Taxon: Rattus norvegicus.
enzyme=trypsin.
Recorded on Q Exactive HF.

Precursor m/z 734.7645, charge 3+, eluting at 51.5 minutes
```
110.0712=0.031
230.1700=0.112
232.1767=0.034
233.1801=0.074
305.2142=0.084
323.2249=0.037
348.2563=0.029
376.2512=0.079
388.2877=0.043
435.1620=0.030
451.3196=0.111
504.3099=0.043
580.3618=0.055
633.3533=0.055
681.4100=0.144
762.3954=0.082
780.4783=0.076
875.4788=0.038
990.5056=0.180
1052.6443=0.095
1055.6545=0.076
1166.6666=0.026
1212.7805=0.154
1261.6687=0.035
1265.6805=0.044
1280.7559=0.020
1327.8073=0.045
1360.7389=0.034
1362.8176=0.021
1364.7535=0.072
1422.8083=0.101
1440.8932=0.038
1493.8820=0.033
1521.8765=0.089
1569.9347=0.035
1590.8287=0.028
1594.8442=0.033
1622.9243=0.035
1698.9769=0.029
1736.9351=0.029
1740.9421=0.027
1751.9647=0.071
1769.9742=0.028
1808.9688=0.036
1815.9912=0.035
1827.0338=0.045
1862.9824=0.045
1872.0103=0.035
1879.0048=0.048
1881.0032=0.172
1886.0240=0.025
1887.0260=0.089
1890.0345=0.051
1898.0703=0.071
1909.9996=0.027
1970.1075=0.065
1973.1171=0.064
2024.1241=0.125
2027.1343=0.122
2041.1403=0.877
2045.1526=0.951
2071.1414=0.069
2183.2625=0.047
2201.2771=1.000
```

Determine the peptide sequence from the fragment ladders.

The neutral mass is 2201.272 Da for the 3+ precursor at m/z 734.7645.

Start at 19.018 (water plus a proton) and follow the y series from the C-terminus:
y1 451.3196: +432.3018 = K(+304.21)
y2 580.3618: +129.0422 = E
y3 681.4100: +101.0482 = T
y4 780.4783: +99.0683 = V
y5 1212.7805: +432.3022 = K(+304.21)
y6 1327.8073: +115.0268 = D
y7 1440.8932: +113.0859 = L/I
y8 1569.9347: +129.0415 = E
y9 1698.9769: +129.0422 = E
y10 1827.0338: +128.0569 = Q
From the final y ion to the whole peptide (MH+): 375.25 = A with the terminal +304.21

b ions, from the N-terminus, starting at a proton (1.007):
b1 376.2512: +375.2439 = A with the terminal +304.21
b2 504.3099: +128.0587 = Q
b3 633.3533: +129.0434 = E
b4 762.3954: +129.0421 = E
b5 875.4788: +113.0834 = L/I
b6 990.5056: +115.0268 = D
b7 1422.8083: +432.3027 = K(+304.21)
b8 1521.8765: +99.0682 = V
b9 1622.9243: +101.0478 = T
b10 1751.9647: +129.0404 = E
MH+ less water exceeds the last b ion by 432.30, corresponding to K(+304.21)

With a calculated mass of 2201.272 Da, [+304.2071]-AQEELDK[+304.2071]VTEK[+304.2071] is the matched peptide. The steps do not tell L from I, so the letters chosen there are not shown by the ladders.

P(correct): 99%
Fragment assignments:
305.2142: tag ion
348.2563: a1
376.2512: b1
451.3196: y1
504.3099: b2
580.3618: y2
633.3533: b3
681.4100: y3
762.3954: b4
780.4783: y4
875.4788: b5
990.5056: b6
1212.7805: y5
1327.8073: y6
1422.8083: b7
1440.8932: y7
1493.8820: a8
1521.8765: b8
1569.9347: y8
1622.9243: b9
1698.9769: y9
1751.9647: b10
1827.0338: y10